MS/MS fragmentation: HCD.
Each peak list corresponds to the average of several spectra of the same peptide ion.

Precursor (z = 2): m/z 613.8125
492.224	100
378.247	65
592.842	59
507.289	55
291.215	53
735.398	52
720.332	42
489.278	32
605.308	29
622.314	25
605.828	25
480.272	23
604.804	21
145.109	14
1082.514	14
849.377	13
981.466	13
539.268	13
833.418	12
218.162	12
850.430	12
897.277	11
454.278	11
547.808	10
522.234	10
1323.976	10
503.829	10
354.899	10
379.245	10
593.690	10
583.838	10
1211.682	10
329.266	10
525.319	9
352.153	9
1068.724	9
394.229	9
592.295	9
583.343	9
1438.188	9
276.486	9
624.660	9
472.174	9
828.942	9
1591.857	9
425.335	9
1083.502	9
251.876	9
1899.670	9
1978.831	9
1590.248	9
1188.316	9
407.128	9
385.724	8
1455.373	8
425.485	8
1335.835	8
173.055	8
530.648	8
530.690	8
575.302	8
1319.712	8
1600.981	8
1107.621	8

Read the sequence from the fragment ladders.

The neutral mass calculated from the precursor m/z 613.8125 and charge 2+ is 1225.610 Da.

y ladder as read from the C-terminus, with water plus a proton (19.018) as the base:
y1 291.215: +272.197 = K(+144.10)
y2 378.247: +87.032 = S
y3 507.289: +129.042 = E
y4 622.314: +115.025 = D
y5 735.398: +113.084 = L/I
y6 850.430: +115.032 = D
y7 981.466: +131.036 = M
Last y ion to whole peptide (MH+): 245.15 = T with the terminal +144.10

Start at 1.007 (a proton) and follow the b series from the N-terminus:
b ion 492.224: +491.217 = a gap, left open
b ion 605.308: +113.084 = L/I
b ion 720.332: +115.024 = D
b ion 849.377: +129.045 = E
MH+ minus water minus the last b ion: 359.23 = a gap that may be K(+144.10) + S (this step gives no order)

(itraq4)-TMDLDESK(itraq4), calculated mass 1225.610 Da, is the peptide that was matched. Telling L from I takes more than these masses.

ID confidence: high, 99%
Fragment assignments: 291.215 y1, 378.247 y2, 507.289 y3, 622.314 y4, 735.398 y5, 850.430 y6, 981.466 y7, 492.224 b3, 605.308 b4, 720.332 b5, 849.377 b6, 489.278 y3-H2O, 218.162 a1, 604.804 parent-H2O(2+), 145.109 cleaved tag, 379.245 y2 iso1